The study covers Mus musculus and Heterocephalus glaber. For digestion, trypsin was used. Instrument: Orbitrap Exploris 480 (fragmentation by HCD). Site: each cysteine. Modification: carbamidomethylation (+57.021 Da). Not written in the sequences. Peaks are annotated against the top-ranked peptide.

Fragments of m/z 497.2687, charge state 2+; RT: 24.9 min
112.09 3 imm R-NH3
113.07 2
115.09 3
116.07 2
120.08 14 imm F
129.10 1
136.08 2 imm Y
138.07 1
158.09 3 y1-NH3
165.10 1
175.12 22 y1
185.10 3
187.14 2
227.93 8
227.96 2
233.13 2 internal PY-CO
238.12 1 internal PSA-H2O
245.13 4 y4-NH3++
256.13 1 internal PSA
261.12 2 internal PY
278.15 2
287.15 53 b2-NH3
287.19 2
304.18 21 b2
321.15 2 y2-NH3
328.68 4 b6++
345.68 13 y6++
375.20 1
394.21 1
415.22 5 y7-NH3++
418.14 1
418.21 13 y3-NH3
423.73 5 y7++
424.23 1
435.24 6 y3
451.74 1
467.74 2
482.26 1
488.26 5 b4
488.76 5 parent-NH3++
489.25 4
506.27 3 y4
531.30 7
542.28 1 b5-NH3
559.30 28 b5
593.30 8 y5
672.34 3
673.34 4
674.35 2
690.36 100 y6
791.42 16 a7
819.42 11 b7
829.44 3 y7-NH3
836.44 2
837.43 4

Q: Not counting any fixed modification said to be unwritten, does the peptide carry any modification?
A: No, none to report.

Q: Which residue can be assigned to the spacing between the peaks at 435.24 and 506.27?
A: The spacing of 71.03 matches alanine (A), whose residue mass is 71.04.

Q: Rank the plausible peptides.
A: FRPSAPYR (confidence 0.99)

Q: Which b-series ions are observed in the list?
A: b2, b4, b5, b6 and b7.

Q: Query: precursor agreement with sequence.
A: Referenced to the computed m/z of 497.2669, the error is +3.7 ppm.

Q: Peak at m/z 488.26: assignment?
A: The identity of the m/z 488.26 peak is b4: the first 4 residues (FRPS), charge 1+.

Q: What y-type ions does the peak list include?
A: y1, y3, y4, y5, y6 and y7.